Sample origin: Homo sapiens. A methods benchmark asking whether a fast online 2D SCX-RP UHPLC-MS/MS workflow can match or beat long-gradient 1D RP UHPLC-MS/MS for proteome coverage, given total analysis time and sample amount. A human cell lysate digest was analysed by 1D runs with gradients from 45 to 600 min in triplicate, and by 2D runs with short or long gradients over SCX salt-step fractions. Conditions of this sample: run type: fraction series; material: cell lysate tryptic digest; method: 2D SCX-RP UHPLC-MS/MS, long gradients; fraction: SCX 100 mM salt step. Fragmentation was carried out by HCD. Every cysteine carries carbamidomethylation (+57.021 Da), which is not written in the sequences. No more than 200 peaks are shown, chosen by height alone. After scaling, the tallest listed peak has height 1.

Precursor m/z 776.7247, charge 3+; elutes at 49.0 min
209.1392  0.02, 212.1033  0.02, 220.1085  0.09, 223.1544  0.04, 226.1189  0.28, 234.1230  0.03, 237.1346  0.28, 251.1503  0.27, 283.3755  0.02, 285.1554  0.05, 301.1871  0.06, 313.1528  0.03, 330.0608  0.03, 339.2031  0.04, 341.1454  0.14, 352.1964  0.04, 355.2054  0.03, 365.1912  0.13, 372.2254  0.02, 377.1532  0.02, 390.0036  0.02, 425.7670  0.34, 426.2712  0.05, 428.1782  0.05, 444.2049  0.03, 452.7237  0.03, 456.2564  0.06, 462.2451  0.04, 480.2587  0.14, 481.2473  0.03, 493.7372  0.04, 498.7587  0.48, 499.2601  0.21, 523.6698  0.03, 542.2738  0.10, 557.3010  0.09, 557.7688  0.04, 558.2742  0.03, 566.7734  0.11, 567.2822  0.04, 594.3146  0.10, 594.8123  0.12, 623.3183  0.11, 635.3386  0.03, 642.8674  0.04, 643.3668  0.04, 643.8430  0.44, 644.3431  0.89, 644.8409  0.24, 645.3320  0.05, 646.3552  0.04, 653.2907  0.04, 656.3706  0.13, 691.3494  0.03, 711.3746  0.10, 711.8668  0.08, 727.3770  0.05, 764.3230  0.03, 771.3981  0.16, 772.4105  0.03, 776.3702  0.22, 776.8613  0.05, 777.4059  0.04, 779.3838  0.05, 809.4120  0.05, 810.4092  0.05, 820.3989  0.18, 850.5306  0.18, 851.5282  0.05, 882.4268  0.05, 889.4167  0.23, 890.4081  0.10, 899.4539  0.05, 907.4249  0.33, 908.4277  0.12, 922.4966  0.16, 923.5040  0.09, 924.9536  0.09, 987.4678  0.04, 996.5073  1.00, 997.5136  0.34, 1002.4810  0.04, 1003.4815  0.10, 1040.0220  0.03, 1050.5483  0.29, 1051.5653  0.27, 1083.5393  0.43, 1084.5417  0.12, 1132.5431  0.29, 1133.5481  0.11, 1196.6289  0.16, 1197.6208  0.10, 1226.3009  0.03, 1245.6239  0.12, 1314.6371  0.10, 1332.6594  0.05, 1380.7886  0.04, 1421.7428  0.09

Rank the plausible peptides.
{"IHTQPNESPQLSPQDVTTHAK": "near certain"}

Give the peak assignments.
355.21 [y3], 456.26 [y4], 557.30 [y5], 656.37 [y6], 771.40 [y7], 899.45 [y8], 996.51 [y9], 498.76 [y9++], 1083.54 [y10], 542.27 [y10++], 1196.63 [y11], 1421.74 [y13], 711.37 [y13++], 924.95 [y17++], 251.15 [b2], 352.20 [b3], 480.26 [b4], 691.35 [b6], 820.40 [b7], 907.42 [b8], 1132.54 [b10], 566.77 [b10++], 1245.62 [b11], 623.32 [b11++], 1332.66 [b12], 779.38 [b14++], 987.47 [b18++], 882.43 [y8-NH3], 810.41 [y15-H2O++], 462.25 [b4-H2O], 889.42 [b8-H2O], 890.41 [b8-NH3], 493.74 [b9-H2O++], 557.77 [b10-H2O++], 1314.64 [b12-H2O], 223.15 [a2], 212.10 [int. PN], 226.12 [int. QP], 313.15 [int. SPQ], 339.20 [int. PQL], 341.15 [int. PNE], 428.18 [int. PNES], 444.20 [int. QDVT], 653.29 [int. PNESPQ], 499.26 [y9++ isotope], 558.27 [b10-H2O++ isotope], 908.43 [b8 isotope], 997.51 [y9 isotope], 1084.54 [y10 isotope], 1133.55 [b10 isotope]

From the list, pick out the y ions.
y3, y4, y5, y6, y7, y8, y9, y10, y11, y13 and y17.